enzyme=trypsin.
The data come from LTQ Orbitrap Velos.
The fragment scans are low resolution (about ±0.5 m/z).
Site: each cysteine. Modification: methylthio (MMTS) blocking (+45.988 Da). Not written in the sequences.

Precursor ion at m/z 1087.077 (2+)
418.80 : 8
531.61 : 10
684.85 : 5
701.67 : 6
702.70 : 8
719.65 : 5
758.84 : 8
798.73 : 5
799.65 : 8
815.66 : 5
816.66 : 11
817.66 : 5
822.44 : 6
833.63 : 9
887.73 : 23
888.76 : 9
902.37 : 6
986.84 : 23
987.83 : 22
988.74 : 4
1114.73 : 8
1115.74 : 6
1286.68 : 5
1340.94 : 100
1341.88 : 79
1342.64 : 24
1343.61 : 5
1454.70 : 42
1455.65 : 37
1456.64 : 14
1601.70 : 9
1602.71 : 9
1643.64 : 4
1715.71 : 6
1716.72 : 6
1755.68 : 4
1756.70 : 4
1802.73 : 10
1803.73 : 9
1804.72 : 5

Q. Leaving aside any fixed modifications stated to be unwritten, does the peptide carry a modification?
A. No.

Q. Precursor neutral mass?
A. Using (m/z − 1.00728) × 2, the mass is 2172.139 Da.

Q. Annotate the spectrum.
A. 531.61: y5 | 701.67: b7-18 | 702.70: b7-17 | 719.65: b7 | 758.84: y7 | 815.66: b8-18 | 816.66: b8-17 | 817.66: b8-17 13C | 833.63: b8 | 887.73: y8 | 888.76: y8 13C | 902.37: y16^2 | 986.84: y9 | 1114.73: y10 | 1115.74: y10 13C | 1286.68: b12 | 1340.94: y12 | 1341.88: y12 13C | 1454.70: y13 | 1455.65: y13 13C | 1601.70: y14 | 1602.71: y14 13C

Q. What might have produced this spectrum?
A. SIGISNFNPEQVENILSIAK
Conf.: 99%

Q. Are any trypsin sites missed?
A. None were missed.

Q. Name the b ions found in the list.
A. b7, b8 and b12.

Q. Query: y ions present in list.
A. y5, y7, y8, y9, y10, y12, y13, y14 and y16.

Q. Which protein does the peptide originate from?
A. NADP-dependent oxidoreductase domain-containing protein (BEMITA_LOCUS12668, A0A9P0F6R5), residues 158 to 177.